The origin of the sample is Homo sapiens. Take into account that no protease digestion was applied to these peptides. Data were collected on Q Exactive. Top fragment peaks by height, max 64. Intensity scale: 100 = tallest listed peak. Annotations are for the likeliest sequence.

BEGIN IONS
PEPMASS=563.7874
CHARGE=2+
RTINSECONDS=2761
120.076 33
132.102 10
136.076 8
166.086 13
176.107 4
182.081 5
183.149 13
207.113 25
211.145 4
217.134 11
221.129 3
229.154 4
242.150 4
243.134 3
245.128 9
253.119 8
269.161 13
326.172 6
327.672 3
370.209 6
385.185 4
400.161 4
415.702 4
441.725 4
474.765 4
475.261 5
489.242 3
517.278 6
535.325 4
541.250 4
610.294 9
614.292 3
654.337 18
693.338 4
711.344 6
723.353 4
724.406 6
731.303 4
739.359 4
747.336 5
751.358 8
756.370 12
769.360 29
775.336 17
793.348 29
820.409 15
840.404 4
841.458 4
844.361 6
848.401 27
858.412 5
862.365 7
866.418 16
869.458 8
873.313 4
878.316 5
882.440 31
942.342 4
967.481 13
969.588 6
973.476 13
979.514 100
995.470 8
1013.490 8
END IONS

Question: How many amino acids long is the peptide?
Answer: Peptide length = 9 residues.

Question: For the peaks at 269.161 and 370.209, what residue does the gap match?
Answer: For a gap of 101.048, the match is threonine (T), with residue mass 101.048.

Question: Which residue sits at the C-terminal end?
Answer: Residue: leucine or isoleucine (L/I).

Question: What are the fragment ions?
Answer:
132.102 y1
183.149 internal PI-CO
211.145 internal PI
217.134 a2
245.128 b2
269.161 y2
326.172 internal PID
327.672 y5 2+
370.209 y3
385.185 y6 2+
400.161 internal DHF
441.725 y7 2+
489.242 b8-H2O 2+
517.278 y4
610.294 b5
654.337 y5
711.344 internal PIDHFT
739.359 b6-H2O
751.358 y6-H2O
769.360 y6
840.404 b7-H2O
858.412 b7
882.440 y7
967.481 a8
979.514 y8
995.470 b8

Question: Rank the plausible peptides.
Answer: FPIDHFTHI - 0.99

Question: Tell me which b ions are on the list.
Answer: b2, b5, b7 and b8.